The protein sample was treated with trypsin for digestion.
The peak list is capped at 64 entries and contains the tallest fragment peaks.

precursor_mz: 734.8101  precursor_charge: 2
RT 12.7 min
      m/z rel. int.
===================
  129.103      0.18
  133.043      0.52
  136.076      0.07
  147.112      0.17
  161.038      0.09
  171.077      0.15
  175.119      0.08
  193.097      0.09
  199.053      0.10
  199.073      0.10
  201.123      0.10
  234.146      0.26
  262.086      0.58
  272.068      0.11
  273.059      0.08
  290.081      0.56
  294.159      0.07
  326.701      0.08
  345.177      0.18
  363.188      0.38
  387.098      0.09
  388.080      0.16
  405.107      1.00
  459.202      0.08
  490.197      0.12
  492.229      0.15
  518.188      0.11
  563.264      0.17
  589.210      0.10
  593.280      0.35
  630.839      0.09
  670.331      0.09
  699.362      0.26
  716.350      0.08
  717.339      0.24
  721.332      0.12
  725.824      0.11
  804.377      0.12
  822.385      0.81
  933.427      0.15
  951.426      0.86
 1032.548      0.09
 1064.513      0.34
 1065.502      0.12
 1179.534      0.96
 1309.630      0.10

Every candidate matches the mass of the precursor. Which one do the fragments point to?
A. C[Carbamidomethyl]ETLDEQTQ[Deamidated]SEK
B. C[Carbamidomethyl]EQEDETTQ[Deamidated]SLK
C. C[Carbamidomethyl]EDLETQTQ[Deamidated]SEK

Candidate C, C[Carbamidomethyl]EDLETQTQ[Deamidated]SEK. The matched b and y ions number 7 for A, 3 for B and 12 for C.

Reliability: very high
Annotated peaks:
- 405.107: b3
- 1179.534: y10
- 951.426: y8
- 822.385: y7
- 262.086: a2
- 290.081: b2
- 133.043: a1
- 363.188: y3
- 593.280: y5
- 1064.513: y9
- 345.177: y3-H2O
- 129.103: y1-H2O
- 147.112: y1
- 492.229: y4
- 933.427: y8-H2O
- 721.332: y6
- 804.377: y7-H2O
- 490.197: a4
- 272.068: b2-H2O
- 518.188: b4
- 387.098: b3-H2O